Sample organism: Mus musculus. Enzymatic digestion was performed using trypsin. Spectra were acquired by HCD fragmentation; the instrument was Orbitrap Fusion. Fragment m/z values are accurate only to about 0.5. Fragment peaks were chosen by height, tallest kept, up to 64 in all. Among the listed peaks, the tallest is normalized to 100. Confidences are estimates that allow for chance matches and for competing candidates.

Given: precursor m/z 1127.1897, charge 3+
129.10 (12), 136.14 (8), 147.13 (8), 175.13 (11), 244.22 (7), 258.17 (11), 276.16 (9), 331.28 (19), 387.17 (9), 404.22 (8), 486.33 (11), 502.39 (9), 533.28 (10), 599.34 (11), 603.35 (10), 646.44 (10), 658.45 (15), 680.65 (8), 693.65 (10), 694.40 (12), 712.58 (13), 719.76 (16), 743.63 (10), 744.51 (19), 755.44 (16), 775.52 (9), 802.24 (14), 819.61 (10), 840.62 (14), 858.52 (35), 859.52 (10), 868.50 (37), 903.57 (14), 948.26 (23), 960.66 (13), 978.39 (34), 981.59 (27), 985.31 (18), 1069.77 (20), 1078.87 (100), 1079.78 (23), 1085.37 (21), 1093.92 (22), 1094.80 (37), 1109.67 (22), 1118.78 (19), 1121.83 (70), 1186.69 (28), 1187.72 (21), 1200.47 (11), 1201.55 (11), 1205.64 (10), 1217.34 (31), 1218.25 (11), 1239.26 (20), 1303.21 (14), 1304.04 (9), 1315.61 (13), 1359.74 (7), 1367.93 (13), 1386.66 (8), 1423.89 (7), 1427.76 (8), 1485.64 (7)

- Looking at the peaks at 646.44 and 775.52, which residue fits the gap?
  The separation is 129.08, consistent with glutamate (E) at residue mass 129.04.

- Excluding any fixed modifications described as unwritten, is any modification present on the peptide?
  No, none to report.

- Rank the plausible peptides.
  AGEEDRGQLEDDAVYEDQSQKLQELEQEK
Estimated probability: 0.99

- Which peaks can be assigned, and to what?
  b2 at 129.10 | Imm-Y at 136.14 | y1 at 147.13 | b3 at 258.17 | y2 at 276.16 | b4 at 387.17 | y3 at 404.22 | b5 at 502.39 | y4 at 533.28 | y5 at 646.44 | b6 or b12 2+ at 658.45 | y11 2+ at 680.65 | b14 2+ at 743.63 | y12 2+ at 744.51 | y6 at 775.52 | y13 2+ at 802.24 | y7 at 903.57 | y15 2+ at 948.26 | b28 3+ at 1078.87 | b20-H2O 2+ at 1109.67 | b20 2+ at 1118.78 | b11 at 1200.47 | b22 2+ at 1239.26 | b23 2+ at 1303.21 | b12 at 1315.61 | y11 at 1359.74 | b24 2+ at 1367.93 | b13 at 1386.66 | b14 at 1485.64

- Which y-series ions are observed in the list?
  y1, y2, y3, y4, y5, y6, y7, y11, y12, y13 and y15.

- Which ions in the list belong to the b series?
  b2, b3, b4, b5, b11, b12, b13, b14, b20, b22, b23, b24 and b28.

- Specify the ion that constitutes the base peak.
  m/z: 1078.87 | Ion: b28 3+ | Description: the first 28 residues (AGEEDRGQLEDDAVYEDQSQKLQELEQE), charge 3+